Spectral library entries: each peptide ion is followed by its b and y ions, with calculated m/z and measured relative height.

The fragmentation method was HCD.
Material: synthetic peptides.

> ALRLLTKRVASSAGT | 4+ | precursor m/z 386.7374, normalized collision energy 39
120.066	71	y1
171.118	11	b3^2
177.087	9	y2
185.128	15	b2
227.660	2	b4^2
341.230	100	b3
454.314	35	b4
476.824	18	b8^2
526.359	9	b9^2
561.877	9	b10^2
567.398	18	b5
605.393	13	b11^2
648.909	10	b12^2
668.445	6	b6
796.540	5	b7

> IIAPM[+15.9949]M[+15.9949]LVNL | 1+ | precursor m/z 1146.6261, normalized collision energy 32
227.175	10	b2
246.145	4	y2
298.213	4	b3
345.213	4	y3
395.265	3	b4
542.301	7	b5
605.333	10	y5
689.336	31	b6
752.368	5	y6
802.420	25	b7
849.421	100	y7
901.489	14	b8
920.458	24	y8
1015.531	5	b9

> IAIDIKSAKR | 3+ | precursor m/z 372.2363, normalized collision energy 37
175.119	43	y1
185.128	32	b2
231.145	1	y4^2
295.193	18	y5^2
298.213	1	b3
303.214	5	y2
351.735	16	y6^2
374.251	13	y3
409.248	15	y7^2
413.239	1	b4
461.283	100	y4
465.790	5	y8^2
501.309	4	y9^2
589.378	71	y5
702.462	23	y6
817.489	42	y7
930.573	1	y8

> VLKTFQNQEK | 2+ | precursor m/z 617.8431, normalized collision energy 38
147.113	18	y1
213.160	15	b2
276.155	9	y2
341.255	2	b3
359.218	2	b6^2
404.214	11	y3
442.302	11	b4
447.719	1	y7^2
511.767	35	y8^2
518.257	39	y4
568.309	6	y9^2
589.371	1	b5
646.315	22	y5
717.429	2	b6
793.384	52	y6
894.432	100	y7
1022.527	46	y8
1135.611	5	y9

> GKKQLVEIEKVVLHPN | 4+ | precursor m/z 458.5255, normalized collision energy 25
133.061	6	y1
186.124	6	b2
221.642	1	b4^2
230.114	100	y2
278.184	6	b5^2
290.166	4	y5^2
314.219	17	b3
327.719	25	b6^2
339.700	10	y6^2
367.172	5	y3
385.236	2	b10^3
392.240	9	b7^2
403.748	7	y7^2
418.259	25	b11^3
426.247	3	y11^3
442.277	11	b4
448.782	9	b8^2
451.282	8	b12^3
463.942	2	y12^3
468.269	4	y8^2
480.257	24	y4
488.976	1	b13^3
513.303	11	b9^2
524.811	16	y9^2
534.663	48	b14^3
549.326	14	y14^3
555.361	10	b5
567.014	1	b15^3
577.351	25	b10^2
579.325	38	y5
589.332	58	y10^2
592.024	1	y15^3
626.885	7	b11^2
638.867	16	y11^2
654.430	6	b6
676.419	4	b12^2
678.393	13	y6
695.409	3	y12^2
732.961	14	b13^2
783.472	5	b7
801.490	1	b14^2
806.488	2	y7
896.556	3	b8
935.531	2	y8
1025.599	6	b9
1048.615	1	y9

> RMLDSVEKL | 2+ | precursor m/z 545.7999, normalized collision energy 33
132.102	9	y1
260.197	25	y2
389.239	5	y3
401.233	2	b3
516.260	28	b4
575.340	2	y5
603.292	26	b5
702.360	47	b6
831.403	100	b7
959.498	9	b8

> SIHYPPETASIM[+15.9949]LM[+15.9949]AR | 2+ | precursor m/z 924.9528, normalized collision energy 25
175.119	1	y1
246.156	1	y2
338.182	26	b3
501.246	33	b4
598.298	1	b5
626.307	1	y11^2
653.311	1	y5
674.834	13	y12^2
756.365	2	y13^2
824.895	4	y14^2
853.427	1	y7
924.464	1	y8
925.441	100	b8
1025.512	1	y9
1196.595	1	b11
1251.607	3	y11
1348.660	33	y12
1511.723	4	y13

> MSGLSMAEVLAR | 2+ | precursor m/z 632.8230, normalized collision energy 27
175.119	5	y1
219.080	21	b2
246.156	9	y2
276.101	29	b3
359.240	9	y3
389.185	11	b4
395.218	1	y7^2
438.734	2	y8^2
458.309	9	y4
476.217	6	b5
495.276	1	y9^2
523.787	1	y10^2
567.303	4	y11^2
587.351	19	y5
607.258	3	b6
658.388	41	y6
678.295	1	b7
789.429	35	y7
807.338	1	b8
876.461	100	y8
906.406	1	b9
989.545	7	y9
1019.490	1	b10
1046.566	28	y10
1133.598	18	y11